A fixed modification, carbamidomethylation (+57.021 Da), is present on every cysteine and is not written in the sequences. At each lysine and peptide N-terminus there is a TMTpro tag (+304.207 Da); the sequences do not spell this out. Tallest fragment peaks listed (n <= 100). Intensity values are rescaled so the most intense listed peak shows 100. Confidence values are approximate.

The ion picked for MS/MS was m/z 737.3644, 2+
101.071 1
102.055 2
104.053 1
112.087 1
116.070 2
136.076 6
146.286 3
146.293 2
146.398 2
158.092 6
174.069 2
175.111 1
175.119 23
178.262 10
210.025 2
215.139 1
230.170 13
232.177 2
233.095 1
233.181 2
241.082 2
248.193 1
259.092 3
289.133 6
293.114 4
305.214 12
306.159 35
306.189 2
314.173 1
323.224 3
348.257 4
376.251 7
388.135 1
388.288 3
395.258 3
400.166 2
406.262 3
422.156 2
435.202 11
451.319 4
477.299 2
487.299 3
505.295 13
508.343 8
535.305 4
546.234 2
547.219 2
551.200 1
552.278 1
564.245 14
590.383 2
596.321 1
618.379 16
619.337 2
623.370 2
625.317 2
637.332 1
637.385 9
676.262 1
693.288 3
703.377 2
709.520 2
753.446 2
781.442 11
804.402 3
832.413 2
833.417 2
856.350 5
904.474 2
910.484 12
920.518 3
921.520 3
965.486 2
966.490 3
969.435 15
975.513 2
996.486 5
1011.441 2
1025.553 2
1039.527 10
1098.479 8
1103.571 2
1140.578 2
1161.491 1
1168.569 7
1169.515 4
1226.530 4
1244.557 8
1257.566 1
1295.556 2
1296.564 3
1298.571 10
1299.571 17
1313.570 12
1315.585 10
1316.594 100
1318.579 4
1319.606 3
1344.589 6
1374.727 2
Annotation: 175.119 is y1 +R, 306.159 is y2 +M, 435.202 is y3 +E, 564.245 is y4 +E, 693.288 is y5 +E, 856.350 is y6 +Y, 969.435 is y7 +L, 1098.479 is y8 +E, 376.251 is b1 +A, 505.295 is b2 +E, 618.379 is b3 +L, 781.442 is b4 +Y, 910.484 is b5 +E, 1039.527 is b6 +E, 1168.569 is b7 +E, 158.092 is y1-NH3, 289.133 is y2-NH3, 546.234 is y4-H2O, 547.219 is y4-NH3, 676.262 is y5-NH3, 348.257 is a1, 477.299 is a2, 590.383 is a3, 753.446 is a4, 1140.578 is a7, 388.135 is internal EEE, 422.156 is internal YEE, 551.200 is internal YEEE, 102.055 is immonium E, 104.053 is immonium M, 112.087 is immonium R-NH3, 136.076 is immonium Y, 305.214 is tag ion
Match: AELYEEEMR - 0.99
Modified residues: only the fixed ones
Error: +0.0 ppm
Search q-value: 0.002
Organism: Mus musculus
Termini: one end was not made by the enzyme

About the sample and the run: Biological source: Mus musculus. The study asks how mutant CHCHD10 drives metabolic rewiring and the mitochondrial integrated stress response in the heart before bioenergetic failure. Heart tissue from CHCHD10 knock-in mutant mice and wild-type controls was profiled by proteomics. Conditions of this sample: material: heart. Enzyme used for proteolysis: trypsin. MS instrument: Orbitrap Fusion Lumos | fragmentation: HCD.